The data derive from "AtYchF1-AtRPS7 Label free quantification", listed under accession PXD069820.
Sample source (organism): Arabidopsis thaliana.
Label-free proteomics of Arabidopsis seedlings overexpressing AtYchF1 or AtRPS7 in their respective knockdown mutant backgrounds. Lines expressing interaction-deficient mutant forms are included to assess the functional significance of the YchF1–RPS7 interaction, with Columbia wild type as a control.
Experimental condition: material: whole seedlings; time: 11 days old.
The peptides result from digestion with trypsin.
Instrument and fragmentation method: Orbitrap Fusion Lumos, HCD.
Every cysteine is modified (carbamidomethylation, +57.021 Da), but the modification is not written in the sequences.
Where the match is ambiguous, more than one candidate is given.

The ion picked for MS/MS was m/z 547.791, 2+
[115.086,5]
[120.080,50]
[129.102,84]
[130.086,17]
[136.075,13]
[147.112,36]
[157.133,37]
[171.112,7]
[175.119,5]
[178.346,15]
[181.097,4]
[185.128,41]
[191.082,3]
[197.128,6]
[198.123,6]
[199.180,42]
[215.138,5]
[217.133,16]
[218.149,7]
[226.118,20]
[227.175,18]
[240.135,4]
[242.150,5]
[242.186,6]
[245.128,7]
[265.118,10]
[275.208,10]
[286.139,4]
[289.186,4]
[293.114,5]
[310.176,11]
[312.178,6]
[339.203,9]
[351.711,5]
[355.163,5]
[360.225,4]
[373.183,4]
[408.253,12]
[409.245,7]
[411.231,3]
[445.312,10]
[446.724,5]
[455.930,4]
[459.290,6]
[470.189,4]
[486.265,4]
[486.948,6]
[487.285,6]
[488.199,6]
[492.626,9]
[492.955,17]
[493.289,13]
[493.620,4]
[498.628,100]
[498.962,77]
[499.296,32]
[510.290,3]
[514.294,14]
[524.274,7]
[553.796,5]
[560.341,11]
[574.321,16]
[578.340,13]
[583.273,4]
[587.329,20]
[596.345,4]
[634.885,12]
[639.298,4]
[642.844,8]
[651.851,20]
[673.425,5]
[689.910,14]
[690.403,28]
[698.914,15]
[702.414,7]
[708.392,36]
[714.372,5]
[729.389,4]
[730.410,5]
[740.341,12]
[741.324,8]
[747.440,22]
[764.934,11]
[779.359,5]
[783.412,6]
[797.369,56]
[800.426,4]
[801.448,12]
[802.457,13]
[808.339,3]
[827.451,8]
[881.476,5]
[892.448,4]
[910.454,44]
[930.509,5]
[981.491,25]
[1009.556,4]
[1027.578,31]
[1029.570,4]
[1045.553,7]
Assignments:
- 147.11: y1
- 310.18: y2
- 409.25: y3
- 524.27: y4
- 639.30: y5
- 740.34: y6
- 797.37: y7
- 910.45: y8
- 981.49: y9
- 185.13: b2
- 129.10: y1-H2O
- 130.09: y1-NH3
- 779.36: y7-H2O
- 892.45: y8-H2O
- 446.72: y8-H2O(2+)
- 157.13: a2
- 242.15: AIG internal
- 136.08: Y immonium
Match: IAIGTDDVYK (99%)
Mods: none
Formula: C49H79N11O17
Explained intensity: 29%
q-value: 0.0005
Observed mass: 1093.567 Da
Cleavage: one end was not made by the enzyme
Order taken from the database: none